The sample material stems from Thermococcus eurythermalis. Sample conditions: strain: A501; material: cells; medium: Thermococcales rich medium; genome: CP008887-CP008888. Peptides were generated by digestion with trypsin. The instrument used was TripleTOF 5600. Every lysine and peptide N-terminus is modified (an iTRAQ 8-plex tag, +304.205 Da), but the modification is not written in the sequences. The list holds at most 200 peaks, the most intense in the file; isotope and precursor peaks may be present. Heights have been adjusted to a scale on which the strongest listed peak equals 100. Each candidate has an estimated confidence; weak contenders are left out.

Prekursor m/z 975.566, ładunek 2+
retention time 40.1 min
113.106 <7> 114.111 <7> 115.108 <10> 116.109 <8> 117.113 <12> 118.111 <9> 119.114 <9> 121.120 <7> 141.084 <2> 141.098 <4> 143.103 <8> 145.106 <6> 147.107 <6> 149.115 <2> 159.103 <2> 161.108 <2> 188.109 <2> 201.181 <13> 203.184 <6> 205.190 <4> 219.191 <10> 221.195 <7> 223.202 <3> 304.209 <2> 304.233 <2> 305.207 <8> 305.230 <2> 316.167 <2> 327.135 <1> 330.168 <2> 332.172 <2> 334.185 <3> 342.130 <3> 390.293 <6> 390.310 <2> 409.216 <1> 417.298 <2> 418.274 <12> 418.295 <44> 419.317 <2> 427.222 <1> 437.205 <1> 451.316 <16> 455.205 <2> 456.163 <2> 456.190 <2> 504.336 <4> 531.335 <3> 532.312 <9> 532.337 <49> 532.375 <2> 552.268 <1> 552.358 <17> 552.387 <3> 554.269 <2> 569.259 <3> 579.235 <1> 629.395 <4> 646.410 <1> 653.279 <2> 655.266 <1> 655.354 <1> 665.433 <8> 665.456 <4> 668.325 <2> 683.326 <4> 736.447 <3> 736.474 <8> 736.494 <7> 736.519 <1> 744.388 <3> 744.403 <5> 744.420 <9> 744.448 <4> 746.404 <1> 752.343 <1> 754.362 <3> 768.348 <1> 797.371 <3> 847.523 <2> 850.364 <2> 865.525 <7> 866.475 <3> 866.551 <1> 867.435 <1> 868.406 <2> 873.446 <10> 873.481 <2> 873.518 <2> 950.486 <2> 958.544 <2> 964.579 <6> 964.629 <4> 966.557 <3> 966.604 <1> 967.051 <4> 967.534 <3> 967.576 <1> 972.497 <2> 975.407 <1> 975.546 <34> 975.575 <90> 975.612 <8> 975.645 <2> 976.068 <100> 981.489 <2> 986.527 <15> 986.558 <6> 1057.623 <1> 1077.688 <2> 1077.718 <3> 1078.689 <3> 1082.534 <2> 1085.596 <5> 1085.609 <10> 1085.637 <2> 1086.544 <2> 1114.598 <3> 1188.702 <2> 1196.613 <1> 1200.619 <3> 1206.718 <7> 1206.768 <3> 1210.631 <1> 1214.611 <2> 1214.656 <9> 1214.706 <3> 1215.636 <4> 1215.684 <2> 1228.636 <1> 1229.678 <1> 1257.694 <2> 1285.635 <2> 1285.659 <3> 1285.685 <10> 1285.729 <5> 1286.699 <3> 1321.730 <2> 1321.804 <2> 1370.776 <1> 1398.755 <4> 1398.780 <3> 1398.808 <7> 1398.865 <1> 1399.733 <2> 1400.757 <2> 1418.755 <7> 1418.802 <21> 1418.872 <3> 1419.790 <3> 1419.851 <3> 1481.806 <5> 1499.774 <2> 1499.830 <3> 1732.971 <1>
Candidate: INPDELVEAITK (99%)
Bonds covered: 11 of 11 | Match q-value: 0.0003 | Source protein: Aminotransferase (TEU_00135, A0A097QQV8) | Residues: 154-165 | Organism: Thermococcus eurythermalis | Precursor neutral mass: 1949.117 Da | Order not fixed by the main ion series: none
Fragment matches:
113.11,tag reporter
114.11,tag reporter
115.11,tag reporter
116.11,tag reporter
117.11,tag reporter
118.11,tag reporter
119.11,tag reporter
121.12,tag reporter
342.13,PDE internal
390.31,a_1
418.30,b_1
451.32,y_1
504.34,a_2
532.34,b_2
552.36,y_2
629.40,b_3
665.46,y_3
683.33,PDELVE internal
736.49,y_4
744.42,b_4
847.52,y_5-H2O
865.53,y_5
873.45,b_5
958.54,a_6
964.58,y_6
966.56,precursor-H2O^2
967.05,precursor-NH3^2
986.56,b_6
1057.62,a_7
1077.69,y_7
1085.61,b_7
1188.70,y_8-H2O
1206.72,y_8
1214.66,b_8
1257.69,a_9
1285.69,b_9
1321.73,y_9
1370.78,a_10
1398.78,b_10
1418.80,y_10
1481.81,b_11-H2O
1499.83,b_11